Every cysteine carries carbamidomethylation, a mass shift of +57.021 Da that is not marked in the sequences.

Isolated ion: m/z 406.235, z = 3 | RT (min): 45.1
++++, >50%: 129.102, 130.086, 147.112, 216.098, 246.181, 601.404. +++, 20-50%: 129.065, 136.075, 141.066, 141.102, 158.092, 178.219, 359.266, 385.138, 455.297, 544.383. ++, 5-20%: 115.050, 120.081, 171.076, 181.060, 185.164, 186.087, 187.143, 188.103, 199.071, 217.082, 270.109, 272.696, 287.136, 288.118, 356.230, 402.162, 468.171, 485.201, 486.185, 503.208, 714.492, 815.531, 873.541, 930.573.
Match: GGTNADTIKLVK (90%)
Formula: C52H93N15O18
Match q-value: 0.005
Source protein: E3 ubiquitin-protein ligase RNF213 (RNF213, Q63HN8)
Location: 2439-2450
Labelled peaks: [(147.112, "y1"), (246.181, "y2"), (359.266, "y3"), (115.050, "b2"), (216.098, "b3"), (129.102, "y1-H2O"), (130.086, "y1-NH3"), (188.103, "a3"), (270.109, "internal ADT-H2O"), (287.136, "internal TNA"), (288.118, "internal ADT"), (402.162, "internal TNAD")]

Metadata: Organism of origin: Homo sapiens. Sample details: strain: HEK293T; material: cells; genotype: mysterin wild type overexpression; extract: K-ε-GG ubiquitin remnant peptide enrichment. The protease here was trypsin. The measurements used Orbitrap Fusion Lumos as the mass spectrometer and HCD for fragmentation.